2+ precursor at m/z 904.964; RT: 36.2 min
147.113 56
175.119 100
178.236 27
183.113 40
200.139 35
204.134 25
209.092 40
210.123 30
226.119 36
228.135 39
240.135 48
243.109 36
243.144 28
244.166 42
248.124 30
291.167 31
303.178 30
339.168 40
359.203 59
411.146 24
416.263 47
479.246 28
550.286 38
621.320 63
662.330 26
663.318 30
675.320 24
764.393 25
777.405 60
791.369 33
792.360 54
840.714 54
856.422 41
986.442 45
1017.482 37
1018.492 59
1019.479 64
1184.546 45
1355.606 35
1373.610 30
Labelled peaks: 147.113 [y1 +K], 204.134 [y2 +G], 291.167 [y3 +S], 479.246 [y5 +ST], 550.286 [y6 +A], 621.320 [y7 +A], 777.405 [y9 +GV], 243.144 [b2 +NK], 791.369 [b7], 226.119 [b2-NH3], 228.135 [int GVA]
Matches:
- NKGEFTNLQGVAASTSGK (confident)
Chemical formula: C76H125N23O28
Calculated mass: 1807.9064 Da
Matched intensity: 27%
Backbone bonds with an ion: 9 of 17
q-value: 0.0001
Protein match: Tripartite motif-containing protein 2 (Trim2, Q9ESN6)
Location: 482-499
Protein's organism: Mus musculus
Measured neutral mass: 1807.913 Da
Residues the ladder does not order: N1-K2, G3-N7, L8-Q9, G10-V11, S14-T15

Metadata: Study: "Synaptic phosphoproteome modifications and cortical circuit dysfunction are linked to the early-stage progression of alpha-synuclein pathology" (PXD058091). Sample species: Mus musculus. Protein digestion was performed with trypsin. The fragmentation method was HCD, and the measurements were made on Orbitrap Fusion Lumos.